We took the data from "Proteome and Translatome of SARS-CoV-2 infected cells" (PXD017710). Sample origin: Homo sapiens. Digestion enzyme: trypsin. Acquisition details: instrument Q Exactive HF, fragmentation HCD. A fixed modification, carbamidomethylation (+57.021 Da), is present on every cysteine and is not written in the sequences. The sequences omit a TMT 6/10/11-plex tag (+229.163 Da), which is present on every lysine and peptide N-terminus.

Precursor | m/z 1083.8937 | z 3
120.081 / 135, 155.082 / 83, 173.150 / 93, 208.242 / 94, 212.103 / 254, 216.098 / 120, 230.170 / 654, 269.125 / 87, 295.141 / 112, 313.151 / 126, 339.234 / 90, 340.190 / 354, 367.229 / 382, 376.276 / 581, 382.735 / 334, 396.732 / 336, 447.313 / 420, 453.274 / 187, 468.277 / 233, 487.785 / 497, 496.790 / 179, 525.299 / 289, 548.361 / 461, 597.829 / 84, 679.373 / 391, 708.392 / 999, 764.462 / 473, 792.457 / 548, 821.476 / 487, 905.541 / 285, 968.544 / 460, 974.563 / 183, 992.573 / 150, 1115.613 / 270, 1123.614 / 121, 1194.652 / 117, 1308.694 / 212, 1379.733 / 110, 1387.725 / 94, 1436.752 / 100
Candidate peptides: {"HTGPGILSMANAGPNTNGSQFFICTAK": "confident"}
PTMs: only the fixed ones; Formula: C136[13C]8H227N37[15N]2O42S2; Calculated monoisotopic mass: 3248.6476 Da; Mass error: +3.6 ppm; Explained intensity: 95%; From protein: Peptidyl-prolyl cis-trans isomerase A (PPIA, P62937); Protein positions: 92-118; Order not shown by the fragments: P4-G5, P14-N17, G18-Q20
Peak labels: 376.276 y1 | 447.313 y2 | 548.361 y3 | 708.392 y4 | 821.476 y5 | 968.544 y6 | 1115.613 y7 | 1387.725 y10 | 367.229 b1 | 468.277 b2 | 525.299 b3 | 679.373 b5 | 340.190 b5²⁺ | 792.457 b6 | 396.732 b6²⁺ | 905.541 b7 | 453.274 b7²⁺ | 992.573 b8 | 496.790 b8²⁺ | 1123.614 b9 | 1194.652 b10 | 597.829 b10²⁺ | 1308.694 b11 | 1379.733 b12 | 1436.752 b13 | 974.563 b8-H2O | 487.785 b8-H2O²⁺ | 339.234 a1 | 764.462 a6 | 155.082 GP internal | 212.103 PN internal | 216.098 NT internal | 269.125 GPN internal | 295.141 PNT-H2O internal | 313.151 PNT internal | 120.081 immonium F | 230.170 cleaved tag